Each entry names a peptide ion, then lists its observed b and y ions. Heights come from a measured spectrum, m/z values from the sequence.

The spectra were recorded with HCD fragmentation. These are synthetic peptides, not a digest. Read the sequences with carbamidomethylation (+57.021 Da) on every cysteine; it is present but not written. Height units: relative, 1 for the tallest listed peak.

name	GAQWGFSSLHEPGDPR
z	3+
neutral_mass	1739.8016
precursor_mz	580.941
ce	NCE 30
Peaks
(129.066,0.08) <b2>
(175.119,0.03) <y1>
(257.124,0.11) <b3>
(272.172,1.00) <y2>
(404.191,0.01) <y7^2>
(443.204,0.02) <b4>
(504.249,0.01) <y9^2>
(541.273,0.07) <y5>
(547.765,0.03) <y10^2>
(621.299,0.02) <y11^2>
(649.302,0.01) <b12^2>
(649.810,0.08) <y12^2>
(670.315,0.03) <y6>
(742.849,0.06) <y13^2>
(807.374,0.04) <y7>
(920.458,0.01) <y8>
(1007.490,0.01) <y9>
(1094.522,0.01) <y10>

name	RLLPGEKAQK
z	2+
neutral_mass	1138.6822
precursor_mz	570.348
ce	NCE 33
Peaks
(147.113,0.34) <y1>
(270.192,0.04) <b2>
(275.171,0.28) <y2>
(346.208,0.44) <y3>
(383.277,0.83) <b3>
(433.266,0.41) <b8^2>
(474.303,0.24) <y4>
(497.296,0.31) <b9^2>
(537.351,0.13) <b5>
(666.393,1.00) <b6>
(757.420,0.33) <y7>
(794.488,0.86) <b7>
(865.525,0.84) <b8>
(983.588,0.06) <y9>
(993.584,0.33) <b9>

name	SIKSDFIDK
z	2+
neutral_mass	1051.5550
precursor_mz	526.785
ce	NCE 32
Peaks
(147.113,0.47) <y1>
(201.123,0.23) <b2>
(262.140,0.71) <y2>
(329.218,0.03) <b3>
(375.224,0.12) <y3>
(416.250,0.06) <b4>
(426.727,0.94) <y7^2>
(483.269,0.11) <y8^2>
(522.292,0.27) <y4>
(531.277,0.12) <b5>
(637.319,0.14) <y5>
(678.346,0.19) <b6>
(724.351,0.97) <y6>
(791.430,0.08) <b7>
(852.446,1.00) <y7>
(906.457,0.11) <b8>

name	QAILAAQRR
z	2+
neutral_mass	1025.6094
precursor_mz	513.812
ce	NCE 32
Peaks
(175.119,1.00) <y1>
(200.103,0.49) <b2>
(313.187,0.37) <b3>
(414.264,0.20) <y7^2>
(449.783,0.20) <y8^2>
(530.316,0.09) <y4>
(601.353,0.17) <y5>
(714.437,0.29) <y6>
(827.521,0.17) <y7>

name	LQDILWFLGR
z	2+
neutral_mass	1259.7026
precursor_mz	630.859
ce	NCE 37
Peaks
(175.119,0.15) <y1>
(232.140,0.15) <y2>
(242.150,0.39) <b2>
(345.224,0.15) <y3>
(357.177,0.68) <b3>
(470.261,0.06) <b4>
(492.293,0.40) <y4>
(583.345,0.01) <b5>
(678.372,0.77) <y5>
(791.456,0.74) <y6>
(904.540,0.41) <y7>
(1019.567,1.00) <y8>
(1147.626,0.07) <y9>

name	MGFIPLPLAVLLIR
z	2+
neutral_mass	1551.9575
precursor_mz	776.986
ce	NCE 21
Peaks
(175.119,0.01) <y1>
(189.069,0.02) <b2>
(288.203,0.01) <y2>
(336.138,0.50) <b3>
(401.287,0.01) <y3>
(447.810,0.05) <y8^2>
(449.222,0.28) <b4>
(504.352,0.01) <y9^2>
(514.371,0.01) <y4>
(546.274,0.02) <b5>
(552.879,0.17) <y10^2>
(609.421,0.08) <y11^2>
(613.440,0.01) <y5>
(659.359,0.05) <b6>
(682.955,0.01) <y12^2>
(684.477,0.01) <y6>
(711.466,0.01) <y13^2>
(756.411,0.01) <b7>
(797.561,0.01) <y7>
(869.495,0.01) <b8>
(894.614,0.14) <y8>
(940.532,0.01) <b9>
(1007.698,0.02) <y9>
(1039.601,0.01) <b10>
(1104.750,1.00) <y10>
(1152.685,0.01) <b11>
(1217.834,0.02) <y11>
(1265.769,0.01) <b12>
(1364.903,0.01) <y12>
(1378.853,0.01) <b13>
(1421.924,0.01) <y13>

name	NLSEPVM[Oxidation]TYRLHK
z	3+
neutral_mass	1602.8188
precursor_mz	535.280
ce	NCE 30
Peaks
(147.113,0.17) <y1>
(228.134,0.25) <b2>
(284.172,0.03) <y2>
(315.166,0.02) <b3>
(482.755,0.07) <y7^2>
(532.289,0.06) <y8^2>
(553.357,0.02) <y4>
(580.816,1.00) <y9^2>
(645.337,0.16) <y10^2>
(688.853,0.99) <y11^2>
(817.468,0.08) <y6>
(964.503,0.11) <y7>
(1160.625,0.07) <y9>

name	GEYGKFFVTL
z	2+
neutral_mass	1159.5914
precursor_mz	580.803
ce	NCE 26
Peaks
(132.102,0.29) <y1>
(187.071,0.29) <b2>
(233.150,1.00) <y2>
(332.218,0.04) <y3>
(350.135,0.04) <b3>
(407.156,0.02) <b4>
(415.198,0.04) <b7^2>
(464.732,0.03) <b8^2>
(487.771,0.10) <y8^2>
(515.256,0.11) <b9^2>
(535.251,0.05) <b5>
(626.355,0.01) <y5>
(682.320,0.08) <b6>
(754.450,0.04) <y6>
(811.471,0.24) <y7>
(829.388,0.32) <b7>
(928.456,0.93) <b8>
(974.535,0.37) <y8>
(1029.504,0.28) <b9>

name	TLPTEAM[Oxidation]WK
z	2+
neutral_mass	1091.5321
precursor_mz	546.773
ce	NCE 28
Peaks
(147.113,0.01) <y1>
(215.139,0.10) <b2>
(333.192,0.01) <y2>
(391.181,0.01) <y6^2>
(439.707,1.00) <y7^2>
(480.228,0.01) <y3>
(496.250,0.01) <y8^2>
(551.265,0.03) <y4>
(680.307,0.06) <y5>
(781.355,0.09) <y6>
(878.408,0.34) <y7>

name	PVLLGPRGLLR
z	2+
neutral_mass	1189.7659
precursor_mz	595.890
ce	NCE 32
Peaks
(175.119,1.00) <y1>
(197.128,0.66) <b2>
(288.203,0.04) <y2>
(310.213,0.54) <b3>
(356.235,0.04) <y6^2>
(367.240,0.04) <b7^2>
(384.746,0.08) <y7^2>
(423.297,0.09) <b4>
(441.288,0.06) <y8^2>
(452.292,0.05) <b9^2>
(458.309,0.10) <y4>
(480.318,0.04) <b5>
(497.830,0.21) <y9^2>
(547.364,0.10) <y10^2>
(711.462,0.04) <y6>
(733.472,0.06) <b7>
(768.484,0.08) <y7>
(881.568,0.06) <y8>
(903.577,0.04) <b9>
(994.652,0.04) <y9>
(1016.661,0.49) <b10>

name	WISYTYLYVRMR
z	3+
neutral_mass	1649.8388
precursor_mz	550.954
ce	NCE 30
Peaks
(175.119,0.04) <y1>
(300.171,0.03) <b2>
(362.700,0.01) <y5^2>
(419.242,0.01) <y6^2>
(500.773,0.02) <y7^2>
(632.829,0.12) <y9^2>
(676.345,1.00) <y10^2>
(724.392,0.03) <y5>
(732.887,0.29) <y11^2>